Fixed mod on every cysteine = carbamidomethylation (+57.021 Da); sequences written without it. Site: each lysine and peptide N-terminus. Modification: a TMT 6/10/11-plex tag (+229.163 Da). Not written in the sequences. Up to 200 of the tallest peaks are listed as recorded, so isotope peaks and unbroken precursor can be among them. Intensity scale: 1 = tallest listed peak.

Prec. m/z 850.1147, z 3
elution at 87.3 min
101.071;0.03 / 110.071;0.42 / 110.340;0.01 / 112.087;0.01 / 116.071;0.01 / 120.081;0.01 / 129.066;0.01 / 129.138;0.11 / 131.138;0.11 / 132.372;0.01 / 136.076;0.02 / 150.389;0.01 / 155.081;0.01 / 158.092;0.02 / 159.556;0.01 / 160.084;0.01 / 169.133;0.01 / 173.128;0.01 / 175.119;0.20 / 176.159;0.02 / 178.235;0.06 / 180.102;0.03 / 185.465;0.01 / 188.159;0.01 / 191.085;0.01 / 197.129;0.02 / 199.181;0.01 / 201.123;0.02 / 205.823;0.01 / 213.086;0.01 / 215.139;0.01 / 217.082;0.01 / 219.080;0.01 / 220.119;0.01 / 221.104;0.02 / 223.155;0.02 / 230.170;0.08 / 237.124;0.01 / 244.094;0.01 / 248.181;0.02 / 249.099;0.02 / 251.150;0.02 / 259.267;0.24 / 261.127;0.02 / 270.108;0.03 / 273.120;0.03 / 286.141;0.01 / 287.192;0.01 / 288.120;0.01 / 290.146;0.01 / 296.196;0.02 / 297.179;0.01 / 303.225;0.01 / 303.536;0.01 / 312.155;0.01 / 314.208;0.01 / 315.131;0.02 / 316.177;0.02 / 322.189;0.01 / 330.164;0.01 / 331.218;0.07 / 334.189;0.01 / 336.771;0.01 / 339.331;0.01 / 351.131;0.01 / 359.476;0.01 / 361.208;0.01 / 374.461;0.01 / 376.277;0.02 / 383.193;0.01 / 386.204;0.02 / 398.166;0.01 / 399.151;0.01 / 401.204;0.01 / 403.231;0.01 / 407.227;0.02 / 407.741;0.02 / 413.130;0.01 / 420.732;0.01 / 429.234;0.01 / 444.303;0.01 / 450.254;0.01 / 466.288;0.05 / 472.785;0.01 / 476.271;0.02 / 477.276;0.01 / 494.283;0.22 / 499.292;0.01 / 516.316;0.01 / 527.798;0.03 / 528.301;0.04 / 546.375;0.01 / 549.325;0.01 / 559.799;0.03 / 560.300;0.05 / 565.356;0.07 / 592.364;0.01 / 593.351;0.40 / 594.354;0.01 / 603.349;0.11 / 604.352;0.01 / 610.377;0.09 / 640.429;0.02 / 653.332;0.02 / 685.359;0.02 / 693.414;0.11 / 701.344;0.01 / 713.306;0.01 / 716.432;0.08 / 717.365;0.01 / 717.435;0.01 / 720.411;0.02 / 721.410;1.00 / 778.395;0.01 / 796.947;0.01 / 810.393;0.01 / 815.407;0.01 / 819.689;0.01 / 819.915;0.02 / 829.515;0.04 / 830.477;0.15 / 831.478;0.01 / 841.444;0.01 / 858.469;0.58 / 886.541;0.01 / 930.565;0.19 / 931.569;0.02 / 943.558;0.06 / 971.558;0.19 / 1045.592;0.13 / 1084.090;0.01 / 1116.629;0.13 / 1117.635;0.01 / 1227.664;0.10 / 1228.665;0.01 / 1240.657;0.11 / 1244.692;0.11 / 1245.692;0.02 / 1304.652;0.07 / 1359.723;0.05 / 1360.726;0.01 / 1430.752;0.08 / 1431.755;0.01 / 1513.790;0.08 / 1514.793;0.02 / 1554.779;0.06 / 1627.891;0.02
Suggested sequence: TYVQHLM(+15.99)ADQADTLISILDR (very strong, 99%)
PTMs: oxidation on M7 | Molecular formula: C108[13C]4H183N28[15N]O36S | Mass error: +0.7 ppm | Cleavages seen: 19 of 19
Ion assignments:
immonium Q	101.07
immonium H	110.07
immonium R-NH3	112.09
reporter ion	129.14
reporter ion	131.14
immonium Y	136.08
y1-NH3	158.09
int IS-CO	173.13
y1	175.12
int M(+15.99)A-CO	191.09
int TL-H2O	197.13
int IS	201.12
int TL	215.14
int DT	217.08
int M(+15.99)A	219.08
int HL-CO	223.16
tag ion	230.17
int DQ	244.09
int HL	251.15
int LM(+15.99)	261.13
int ADT-H2O	270.11
y2-NH3	273.12
int ADT	288.12
y2	290.15
int LIS-H2O	296.20
a1	303.23
int DTL-H2O	312.16
int LIS	314.21
int ADQ	315.13
int DTL	330.16
b1	331.22
y3-NH3	386.20
int ADTL	401.20
y3	403.23
b5-H2O++	420.73
int SILD	429.23
a2	466.29
b2-H2O	476.27
b2-H2O iso1	477.28
b2	494.28
y4-NH3	499.29
y4	516.32
b7++	559.80
a3	565.36
b3	593.35
b3 iso1	594.35
y5	603.35
y5 iso1	604.35
a4	693.41
y6	716.43
y6 iso1	717.44
b4	721.41
y7	829.52
a5	830.48
a5 iso1	831.48
b5-NH3	841.44
b5	858.47
y8	930.57
y8 iso1	931.57
a6	943.56
b6	971.56
y9	1045.59
y10	1116.63
y10 iso1	1117.64
y11-NH3	1227.66
y11-NH3 iso1	1228.67
b9-CH4SO	1240.66
y11	1244.69
y11 iso1	1245.69
b9	1304.65
y12	1359.72
y12 iso1	1360.73
y13	1430.75
y13 iso1	1431.76
y14-CH4SO	1513.79
y14-CH4SO iso1	1514.79
b12-CH4SO	1554.78

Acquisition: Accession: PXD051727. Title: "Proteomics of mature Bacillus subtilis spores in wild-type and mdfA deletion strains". Taxon: Bacillus subtilis PY79. Experimental condition: strain: PY79; material: mature spores; extract: high pH reversed-phase peptide fraction; fraction: 4. Proteins were cut into peptides with trypsin. Instrument used: Orbitrap Fusion.